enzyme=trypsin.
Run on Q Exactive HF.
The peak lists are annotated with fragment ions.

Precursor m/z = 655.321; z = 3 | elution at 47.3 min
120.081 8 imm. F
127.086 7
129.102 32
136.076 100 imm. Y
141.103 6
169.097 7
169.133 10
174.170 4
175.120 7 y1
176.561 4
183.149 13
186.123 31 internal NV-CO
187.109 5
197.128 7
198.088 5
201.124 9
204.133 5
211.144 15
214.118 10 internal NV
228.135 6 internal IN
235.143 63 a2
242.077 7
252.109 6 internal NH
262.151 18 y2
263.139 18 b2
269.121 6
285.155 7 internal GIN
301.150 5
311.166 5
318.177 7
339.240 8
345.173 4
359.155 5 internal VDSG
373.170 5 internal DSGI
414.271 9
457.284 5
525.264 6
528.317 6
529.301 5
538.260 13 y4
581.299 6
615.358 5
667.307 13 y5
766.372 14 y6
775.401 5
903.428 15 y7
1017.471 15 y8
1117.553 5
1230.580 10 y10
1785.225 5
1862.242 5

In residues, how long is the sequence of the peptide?
Its length is 17 residues.

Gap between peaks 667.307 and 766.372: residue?
The gap equals 99.065 and corresponds to valine (V), which has a residue mass of 99.068.

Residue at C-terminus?
The residue is arginine (R).

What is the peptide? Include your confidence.
- YVVDSGINVNHVEFESR (prob. 99%)

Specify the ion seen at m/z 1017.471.
The identity of the m/z 1017.471 peak is y8: the last 8 residues (NHVEFESR), charge 1+.

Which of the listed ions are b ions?
b2.

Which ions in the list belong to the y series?
y1, y2, y4, y5, y6, y7, y8 and y10.

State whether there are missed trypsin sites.
None present.